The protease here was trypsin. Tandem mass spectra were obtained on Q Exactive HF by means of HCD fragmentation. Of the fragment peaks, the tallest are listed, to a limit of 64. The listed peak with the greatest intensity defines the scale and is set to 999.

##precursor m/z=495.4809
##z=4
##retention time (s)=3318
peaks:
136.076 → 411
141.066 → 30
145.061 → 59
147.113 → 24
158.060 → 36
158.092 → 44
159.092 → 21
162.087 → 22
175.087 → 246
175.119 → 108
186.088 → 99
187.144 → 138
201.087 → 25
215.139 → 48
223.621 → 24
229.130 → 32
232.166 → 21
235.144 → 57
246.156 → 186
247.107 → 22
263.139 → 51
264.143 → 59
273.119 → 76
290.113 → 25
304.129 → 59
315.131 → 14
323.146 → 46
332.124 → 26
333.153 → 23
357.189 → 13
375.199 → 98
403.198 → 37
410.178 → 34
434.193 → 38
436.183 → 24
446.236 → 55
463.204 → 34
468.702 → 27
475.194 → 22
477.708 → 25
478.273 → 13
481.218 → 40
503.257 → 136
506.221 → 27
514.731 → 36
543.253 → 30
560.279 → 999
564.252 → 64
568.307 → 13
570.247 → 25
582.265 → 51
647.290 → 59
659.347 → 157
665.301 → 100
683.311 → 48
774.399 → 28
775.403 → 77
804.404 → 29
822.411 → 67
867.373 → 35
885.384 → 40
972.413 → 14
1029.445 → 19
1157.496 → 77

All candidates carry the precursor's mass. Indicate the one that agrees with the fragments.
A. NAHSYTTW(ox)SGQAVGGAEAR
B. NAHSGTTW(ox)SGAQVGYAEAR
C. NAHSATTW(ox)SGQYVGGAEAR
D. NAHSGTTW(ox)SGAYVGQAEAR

Option C, NAHSATTW(ox)SGQYVGGAEAR. Number of matched b and y ions: 12 for A, 10 for B, 20 for C and 10 for D.

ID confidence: very likely, 90%
Interpreted peaks:
y1 175.119
y2 246.156
y3 375.199
y4 446.236
y4^2 223.621
y5 503.257
y6 560.279
y7 659.347
y8 822.411
b2 186.088
b3 323.146
b4 410.178
b5 481.218
b6 582.265
b7 683.311
b8 885.384
b9 972.413
b10 1029.445
b11 1157.496
b17^2 867.373
y2-17 229.130
y3-18 357.189
y6-17 543.253
y8-18 804.404
y8-17^2 403.198
b5-18 463.204
b6-18 564.252
b7-18 665.301
b7-18^2 333.153
b8-18^2 434.193
b9-18^2 477.708
b10-18^2 506.221
b11-18^2 570.247
a2 158.092
int. SG 145.061
int. AE 201.087
int. YV-28 235.144
int. YV 263.139
int. SGQ 273.119
int. W(ox)S 290.113
int. TW(ox) 304.129
int. GGAE 315.131
int. SGQY 436.183
int. W(ox)SGQ 475.194
imm(Y) 136.076
imm(W) 159.092